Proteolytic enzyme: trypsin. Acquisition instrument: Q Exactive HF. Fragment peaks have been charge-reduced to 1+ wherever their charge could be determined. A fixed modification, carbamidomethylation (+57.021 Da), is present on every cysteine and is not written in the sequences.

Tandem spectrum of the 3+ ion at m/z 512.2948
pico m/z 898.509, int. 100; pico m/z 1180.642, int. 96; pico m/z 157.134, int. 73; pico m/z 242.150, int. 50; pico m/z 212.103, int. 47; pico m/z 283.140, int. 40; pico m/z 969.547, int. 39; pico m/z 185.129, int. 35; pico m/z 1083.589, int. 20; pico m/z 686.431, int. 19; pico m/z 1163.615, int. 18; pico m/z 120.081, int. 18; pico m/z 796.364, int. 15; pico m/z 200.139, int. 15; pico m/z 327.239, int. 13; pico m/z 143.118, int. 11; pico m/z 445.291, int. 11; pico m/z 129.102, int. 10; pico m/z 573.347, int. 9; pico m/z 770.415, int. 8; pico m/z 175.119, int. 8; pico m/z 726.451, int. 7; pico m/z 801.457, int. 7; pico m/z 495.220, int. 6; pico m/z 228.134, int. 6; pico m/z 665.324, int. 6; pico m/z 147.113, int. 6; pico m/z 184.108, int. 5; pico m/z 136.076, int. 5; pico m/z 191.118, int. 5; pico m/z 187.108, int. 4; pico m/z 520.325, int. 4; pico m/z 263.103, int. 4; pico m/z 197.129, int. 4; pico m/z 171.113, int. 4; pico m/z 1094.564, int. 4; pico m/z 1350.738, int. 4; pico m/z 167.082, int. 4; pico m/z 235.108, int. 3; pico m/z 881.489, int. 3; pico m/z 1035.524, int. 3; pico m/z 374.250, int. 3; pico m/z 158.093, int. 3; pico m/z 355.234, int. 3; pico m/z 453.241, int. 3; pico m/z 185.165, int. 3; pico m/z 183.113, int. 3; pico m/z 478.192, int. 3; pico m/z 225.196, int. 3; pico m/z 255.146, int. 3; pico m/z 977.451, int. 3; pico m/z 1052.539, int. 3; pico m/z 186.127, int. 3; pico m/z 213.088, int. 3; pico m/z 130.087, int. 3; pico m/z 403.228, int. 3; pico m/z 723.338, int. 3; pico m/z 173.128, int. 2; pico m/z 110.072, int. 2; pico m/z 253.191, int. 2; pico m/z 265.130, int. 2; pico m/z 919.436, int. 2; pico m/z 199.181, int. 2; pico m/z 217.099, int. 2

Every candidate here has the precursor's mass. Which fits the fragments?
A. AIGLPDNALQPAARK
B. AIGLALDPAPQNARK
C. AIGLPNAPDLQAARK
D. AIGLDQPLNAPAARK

AIGLPNAPDLQAARK (C). The number of matched b and y ions is 9 for A, 8 for B, 14 for C and 8 for D.

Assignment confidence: very high, 99%
Ions assigned:
* 129.102 = y1-H2O
* 130.087 = y1-NH3
* 143.118 = int. IG-CO
* 147.113 = y1
* 157.134 = a2
* 171.113 = int. IG
* 184.108 = int. PN-CO
* 185.129 = b2
* 212.103 = int. PN
* 213.088 = int. PD
* 242.150 = b3
* 283.140 = int. PNA
* 327.239 = a4
* 355.234 = b4
* 374.250 = y3
* 445.291 = y4
* 495.220 = int. PNAPD
* 573.347 = y5
* 686.431 = y6
* 801.457 = y7
* 881.489 = y8-NH3
* 898.509 = y8
* 969.547 = y9
* 1083.589 = y10
* 1163.615 = y11-NH3
* 1180.642 = y11
* 1350.738 = y13